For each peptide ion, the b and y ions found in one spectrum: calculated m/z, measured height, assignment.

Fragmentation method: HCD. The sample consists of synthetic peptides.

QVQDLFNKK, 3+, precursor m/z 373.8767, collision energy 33
147.113 ... 38 <y1>
228.134 ... 13 <b2>
268.663 ... 10 <y4²⁺>
275.208 ... 41 <y2>
325.205 ... 18 <y5²⁺>
356.193 ... 5 <b3>
382.719 ... 8 <y6²⁺>
389.251 ... 71 <y3>
446.748 ... 3 <y7²⁺>
471.220 ... 5 <b4>
536.319 ... 100 <y4>
649.403 ... 15 <y5>
764.430 ... 11 <y6>
892.489 ... 2 <y7>

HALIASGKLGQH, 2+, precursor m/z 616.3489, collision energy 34
156.077 ... 41 <y1>
209.103 ... 100 <b2>
284.135 ... 2 <y2>
322.187 ... 38 <b3>
341.157 ... 14 <y3>
399.217 ... 1 <y8²⁺>
435.271 ... 17 <b4>
454.241 ... 13 <y4>
455.759 ... 1 <y9²⁺>
474.785 ... 1 <b10²⁺>
506.309 ... 7 <b5>
538.814 ... 2 <b11²⁺>
547.819 ... 7 <y11²⁺>
582.336 ... 4 <y5>
593.341 ... 4 <b6>
639.357 ... 9 <y6>
650.362 ... 2 <b7>
726.389 ... 17 <y7>
778.457 ... 3 <b8>
797.426 ... 29 <y8>
891.541 ... 2 <b9>
910.510 ... 21 <y9>
948.562 ... 2 <b10>
1023.595 ... 29 <y10>
1076.621 ... 6 <b11>
1094.632 ... 12 <y11>

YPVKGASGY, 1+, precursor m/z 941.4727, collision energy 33
182.081 ... 4 <y1>
261.123 ... 73 <b2>
326.135 ... 6 <y3>
360.192 ... 30 <b3>
488.287 ... 24 <b4>
545.308 ... 20 <b5>
582.288 ... 100 <y6>
616.345 ... 26 <b6>
681.357 ... 6 <y7>
703.377 ... 17 <b7>
760.399 ... 12 <b8>
778.409 ... 34 <y8>

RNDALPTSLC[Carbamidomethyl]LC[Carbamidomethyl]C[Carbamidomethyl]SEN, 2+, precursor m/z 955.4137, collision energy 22
133.061 ... 2 <y1>
262.103 ... 2 <y2>
349.135 ... 2 <y3>
386.178 ... 3 <b3>
457.215 ... 9 <b4>
509.166 ... 10 <y4>
570.299 ... 100 <b5>
621.319 ... 2 <b11²⁺>
667.352 ... 3 <b6>
669.197 ... 11 <y5>
701.334 ... 2 <b12²⁺>
768.400 ... 9 <b7>
782.281 ... 6 <y6>
855.432 ... 6 <b8>
889.387 ... 3 <b15²⁺>
942.311 ... 9 <y7>
968.516 ... 27 <b9>
1055.396 ... 2 <y8>
1128.547 ... 10 <b10>
1142.427 ... 2 <y9>
1241.631 ... 16 <b11>
1340.528 ... 44 <y11>
1401.661 ... 11 <b12>
1453.612 ... 4 <y12>
1561.692 ... 4 <b13>
1648.724 ... 3 <b14>

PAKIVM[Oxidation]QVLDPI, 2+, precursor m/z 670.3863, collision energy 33
132.102 ... 1 <y1>
169.097 ... 2 <b2>
229.155 ... 100 <y2>
297.192 ... 6 <b3>
328.694 ... 1 <b6²⁺>
344.182 ... 13 <y3>
392.723 ... 4 <b7²⁺>
410.276 ... 7 <b4>
442.257 ... 5 <b8²⁺>
457.266 ... 1 <y4>
498.799 ... 1 <b9²⁺>
509.345 ... 7 <b5>
556.313 ... 4 <b10²⁺>
656.380 ... 3 <b6>
784.439 ... 5 <b7>
883.507 ... 8 <b8>
996.591 ... 7 <b9>
1111.618 ... 18 <b10>

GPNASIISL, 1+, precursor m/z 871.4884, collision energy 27
155.081 ... 2 <b2>
219.134 ... 3 <y2>
269.124 ... 17 <b3>
332.218 ... 5 <y3>
340.162 ... 52 <b4>
427.194 ... 42 <b5>
445.302 ... 2 <y4>
532.334 ... 3 <y5>
540.278 ... 100 <b6>
603.371 ... 2 <y6>
653.362 ... 80 <b7>
740.394 ... 28 <b8>
814.467 ... 1 <y8>

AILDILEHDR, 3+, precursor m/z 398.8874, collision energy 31
175.119 ... 37 <y1>
185.128 ... 22 <b2>
214.106 ... 6 <y3²⁺>
290.146 ... 12 <y2>
335.169 ... 20 <y5²⁺>
391.711 ... 16 <y6²⁺>
427.205 ... 47 <y3>
449.225 ... 17 <y7²⁺>
505.767 ... 9 <y8²⁺>
556.247 ... 81 <y4>
669.331 ... 100 <y5>
782.416 ... 34 <y6>
897.442 ... 41 <y7>
1010.527 ... 1 <y8>

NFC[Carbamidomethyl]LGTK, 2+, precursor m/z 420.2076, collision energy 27
147.113 ... 12 <y1>
248.160 ... 11 <y2>
262.119 ... 14 <b2>
289.652 ... 2 <y5²⁺>
305.182 ... 47 <y3>
363.186 ... 18 <y6²⁺>
418.266 ... 54 <y4>
422.149 ... 6 <b3>
578.297 ... 100 <y5>
725.365 ... 32 <y6>

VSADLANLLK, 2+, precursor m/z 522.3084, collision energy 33
147.113 ... 55 <y1>
187.108 ... 69 <b2>
260.197 ... 29 <y2>
487.324 ... 26 <y4>
558.361 ... 45 <y5>
671.445 ... 42 <y6>
786.472 ... 52 <y7>
857.509 ... 93 <y8>
944.541 ... 100 <y9>